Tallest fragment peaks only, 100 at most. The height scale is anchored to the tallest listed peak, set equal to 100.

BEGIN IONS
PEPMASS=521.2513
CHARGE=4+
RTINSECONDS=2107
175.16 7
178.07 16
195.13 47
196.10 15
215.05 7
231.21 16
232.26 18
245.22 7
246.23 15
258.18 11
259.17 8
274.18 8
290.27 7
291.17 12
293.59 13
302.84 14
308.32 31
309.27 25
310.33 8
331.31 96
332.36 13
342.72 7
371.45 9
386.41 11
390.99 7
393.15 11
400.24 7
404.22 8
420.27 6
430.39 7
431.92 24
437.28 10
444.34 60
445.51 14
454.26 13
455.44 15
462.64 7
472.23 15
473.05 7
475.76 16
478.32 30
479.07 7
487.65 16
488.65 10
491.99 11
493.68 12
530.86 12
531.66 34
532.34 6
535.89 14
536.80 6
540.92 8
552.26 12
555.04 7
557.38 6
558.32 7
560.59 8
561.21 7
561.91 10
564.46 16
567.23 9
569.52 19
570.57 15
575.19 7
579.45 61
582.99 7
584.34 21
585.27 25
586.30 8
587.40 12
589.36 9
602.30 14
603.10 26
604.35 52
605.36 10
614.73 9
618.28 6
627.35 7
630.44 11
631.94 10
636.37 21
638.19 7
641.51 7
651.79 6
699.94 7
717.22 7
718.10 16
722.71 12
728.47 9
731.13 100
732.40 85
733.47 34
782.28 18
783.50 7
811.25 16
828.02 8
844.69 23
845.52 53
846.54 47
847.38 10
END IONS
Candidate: EFDKKYNPTW[Dioxidation]HC[Carbamidomethyl]IVGR
Conf.: 85%
Formula: C93H136N26O27S
Calculated mass: 2080.9789 Da
Precursor error: -1.3 ppm
Share of listed intensity explained: 28%
Bond coverage: 10 of 15
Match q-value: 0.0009
Peak annotations: 175.16 y1, 232.26 y2, 331.31 y3, 444.34 y4, 445.51 y4 13C, 530.86 y8++, 579.45 y9++, 604.35 y5, 605.36 y5 13C, 636.37 y10++, 718.10 y11++, 731.13 b11-H2O++, 782.28 y12++

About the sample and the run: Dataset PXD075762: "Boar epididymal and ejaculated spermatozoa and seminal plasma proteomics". Species: Sus scrofa domesticus. Experimental condition: strain: Pietrain; material: ejaculated spermatozoa; health: mature fertile; fraction: gel band 19; extract: SDS extraction, SDS-PAGE in-gel tryptic digest. The peptides result from digestion with trypsin. Note that the data were acquired on LTQ Orbitrap Velos with CID fragmentation. Fragment m/z values are accurate only to about 0.5.